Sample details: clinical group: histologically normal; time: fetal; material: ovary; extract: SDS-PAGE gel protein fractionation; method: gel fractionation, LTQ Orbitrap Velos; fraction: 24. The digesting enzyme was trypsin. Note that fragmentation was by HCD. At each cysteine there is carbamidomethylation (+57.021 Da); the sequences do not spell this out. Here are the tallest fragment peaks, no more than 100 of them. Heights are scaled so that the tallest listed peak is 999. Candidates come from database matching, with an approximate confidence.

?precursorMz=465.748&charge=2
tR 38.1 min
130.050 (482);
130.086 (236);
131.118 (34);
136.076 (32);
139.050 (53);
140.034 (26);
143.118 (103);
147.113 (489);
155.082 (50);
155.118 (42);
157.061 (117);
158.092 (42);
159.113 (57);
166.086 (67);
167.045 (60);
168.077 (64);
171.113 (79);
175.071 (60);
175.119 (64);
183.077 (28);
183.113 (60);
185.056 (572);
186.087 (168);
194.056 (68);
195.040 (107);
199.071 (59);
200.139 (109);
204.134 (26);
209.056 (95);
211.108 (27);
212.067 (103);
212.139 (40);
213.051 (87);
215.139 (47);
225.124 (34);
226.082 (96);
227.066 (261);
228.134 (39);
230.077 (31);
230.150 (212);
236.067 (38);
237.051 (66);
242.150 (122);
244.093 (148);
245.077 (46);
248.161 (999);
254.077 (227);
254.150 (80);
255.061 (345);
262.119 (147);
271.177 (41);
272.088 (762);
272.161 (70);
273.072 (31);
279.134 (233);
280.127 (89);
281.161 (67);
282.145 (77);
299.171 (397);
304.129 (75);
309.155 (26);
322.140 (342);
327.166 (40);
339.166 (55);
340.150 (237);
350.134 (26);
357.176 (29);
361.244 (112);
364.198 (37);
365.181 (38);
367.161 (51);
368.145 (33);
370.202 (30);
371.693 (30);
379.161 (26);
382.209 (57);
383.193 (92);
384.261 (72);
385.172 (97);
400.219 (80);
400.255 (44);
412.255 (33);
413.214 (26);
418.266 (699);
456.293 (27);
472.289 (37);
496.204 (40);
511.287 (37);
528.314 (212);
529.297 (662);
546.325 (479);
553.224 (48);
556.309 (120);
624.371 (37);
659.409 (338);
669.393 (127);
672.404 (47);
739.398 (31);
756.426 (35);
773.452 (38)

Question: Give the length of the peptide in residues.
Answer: Length: 8 residues.

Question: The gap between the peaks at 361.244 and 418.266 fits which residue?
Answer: Gap: 57.022 | Match: glycine (G) | Residue mass: 57.021

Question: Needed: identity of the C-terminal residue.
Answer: K = lysine.

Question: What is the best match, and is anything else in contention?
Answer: [Acetyl]-DNIQGITK
Confidence: very high, 99%
Not ruled out: none

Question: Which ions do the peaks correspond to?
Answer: y2+ at 248.16, b2+ at 272.09, y4+ at 418.27, y5-NH3+ at 529.30, y1+ at 147.11, a1+ at 130.05, y5+ at 546.33, int. IQG at 299.17, b2-NH3+ at 255.06, y6+ at 659.41, y1-NH3+ at 130.09, b2-H2O+ at 254.08, y2-H2O+ at 230.15, y5-H2O+ at 528.31, int. QG at 186.09, a2+ at 244.09, int. IQ at 242.15, y3+ at 361.24, int. NI-CO at 200.14, int. GI-CO at 143.12, b3+ at 385.17, int. QGIT at 400.22, int. GIT-H2O at 254.15, int. GI at 171.11, int. GIT at 272.16, b3-H2O+ at 367.16, b5-NH3+ at 553.22, int. IT at 215.14, y4-H2O+ at 400.26, int. QG-CO at 158.09, b4-NH3+ at 496.20, int. NI at 228.13, y7+ at 773.45, y7-NH3+ at 756.43, b3-NH3+ at 368.15, int. IQGI at 412.26, a3+ at 357.18, int. NIQG at 413.21